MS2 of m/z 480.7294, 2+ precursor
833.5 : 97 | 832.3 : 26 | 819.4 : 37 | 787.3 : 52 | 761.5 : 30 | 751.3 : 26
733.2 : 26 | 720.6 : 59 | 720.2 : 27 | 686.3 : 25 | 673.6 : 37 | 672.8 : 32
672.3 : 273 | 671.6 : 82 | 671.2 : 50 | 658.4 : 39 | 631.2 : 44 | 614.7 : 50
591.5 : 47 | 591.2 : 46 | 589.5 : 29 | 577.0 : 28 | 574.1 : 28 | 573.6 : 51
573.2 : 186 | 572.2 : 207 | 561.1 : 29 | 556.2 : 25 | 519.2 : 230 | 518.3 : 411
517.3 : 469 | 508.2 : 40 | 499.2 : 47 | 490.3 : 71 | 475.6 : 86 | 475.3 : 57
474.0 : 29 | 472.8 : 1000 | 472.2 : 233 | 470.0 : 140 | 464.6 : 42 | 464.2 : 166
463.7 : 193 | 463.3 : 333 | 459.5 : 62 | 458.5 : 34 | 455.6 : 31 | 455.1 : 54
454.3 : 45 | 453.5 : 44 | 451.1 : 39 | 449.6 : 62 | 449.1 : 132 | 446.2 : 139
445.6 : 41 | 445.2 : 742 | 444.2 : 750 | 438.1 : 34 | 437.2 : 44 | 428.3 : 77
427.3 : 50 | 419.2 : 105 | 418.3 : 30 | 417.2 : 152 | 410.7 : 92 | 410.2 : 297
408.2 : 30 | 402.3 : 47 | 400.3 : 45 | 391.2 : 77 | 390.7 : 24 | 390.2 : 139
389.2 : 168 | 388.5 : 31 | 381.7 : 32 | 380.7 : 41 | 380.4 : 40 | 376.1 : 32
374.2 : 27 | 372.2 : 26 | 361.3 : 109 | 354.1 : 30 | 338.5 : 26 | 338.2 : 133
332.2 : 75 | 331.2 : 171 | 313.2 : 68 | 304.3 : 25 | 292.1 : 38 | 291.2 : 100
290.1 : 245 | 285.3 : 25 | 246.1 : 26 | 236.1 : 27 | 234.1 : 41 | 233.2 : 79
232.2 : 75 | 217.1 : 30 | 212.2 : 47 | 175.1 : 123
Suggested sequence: AAM(+15.99)VQPDGR
Match confidence: almost certain, 99%
Also possible: nothing close
Mods: oxidation on M3; Formula: C38H65N13O14S; Precursor mass error: -5.4 ppm; Explained intensity: 19%; Backbone bonds with an ion: 5 of 8; Measured neutral mass: 959.444 Da; Stretches of unproven order: A1-M3, P6-D7
Peaks accounted for: 175.1 y1; 232.2 y2; 444.2 y4; 572.2 y5; 290.1 b3; 389.2 b4; 517.3 b5

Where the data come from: This sample is of Prymnesium parvum origin. Conditions of this sample: strain: 12B1; material: lyophilized cell pellet; extract: tryptic peptides (urea/SDS lysate). Digestion protease: trypsin. Instrument: Orbitrap Fusion; fragmentation: CID. The fragment scans are low resolution (about ±0.5 m/z).